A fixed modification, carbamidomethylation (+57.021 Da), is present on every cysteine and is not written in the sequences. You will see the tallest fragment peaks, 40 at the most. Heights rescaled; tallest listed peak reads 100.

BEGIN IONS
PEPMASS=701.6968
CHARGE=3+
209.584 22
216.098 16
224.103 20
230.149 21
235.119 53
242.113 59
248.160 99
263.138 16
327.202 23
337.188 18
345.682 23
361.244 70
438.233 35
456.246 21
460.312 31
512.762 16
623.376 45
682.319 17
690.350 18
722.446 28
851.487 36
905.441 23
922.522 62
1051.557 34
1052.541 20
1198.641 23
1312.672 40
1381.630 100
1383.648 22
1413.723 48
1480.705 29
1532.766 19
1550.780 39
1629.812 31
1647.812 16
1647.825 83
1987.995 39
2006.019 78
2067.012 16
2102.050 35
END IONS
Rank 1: PGSITPHTNFEAEVYVLTK
Chance of being right: 99%
Molecular formula: C96H147N23O30
Theoretical neutral mass: 2102.0684 Da
Precursor error: +0.1 ppm
Explained intensity: 88%
Observed mass: 2102.069 Da
Peak labels: int. TN at 216.098 | b3-H2O at 224.103 | y2-H2O at 230.149 | int. PH at 235.119 | b3 at 242.113 | y2 at 248.160 | int. VY at 263.138 | b4-H2O at 337.188 | b7 2+ at 345.682 | y3 at 361.244 | b5-H2O at 438.233 | b5 at 456.246 | y4 at 460.312 | y5 at 623.376 | b13-H2O 2+ at 682.319 | b7 at 690.350 | y6 at 722.446 | y7 at 851.487 | b9 at 905.441 | y8 at 922.522 | y9 at 1051.557 | y10 at 1198.641 | y11 at 1312.672 | b13 at 1381.630 | y12 at 1413.723 | b14 at 1480.705 | y13-H2O at 1532.766 | y13 at 1550.780 | y14-H2O at 1629.812 | y14 at 1647.825 | y18-H2O at 1987.995 | y18 at 2006.019

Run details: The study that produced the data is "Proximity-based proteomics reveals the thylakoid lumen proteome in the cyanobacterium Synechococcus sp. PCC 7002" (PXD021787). The study's record names Synechococcus sp. and Picosynechococcus sp. PCC 7002. Sample details: strain: PCC 7002; material: cells; medium: A+ medium, 37 °C, continuous light; treatment: biotin-phenol 2.5 mM 30 min then H2O2 10 mM 1 min (APEX2 labelling); extract: streptavidin enrichment of biotinylated proteins, on-bead trypsin digest. Digestion enzyme: trypsin. The data come from Q Exactive HF-X. Where isotope peaks gave a fragment's charge, it was converted to its singly charged m/z.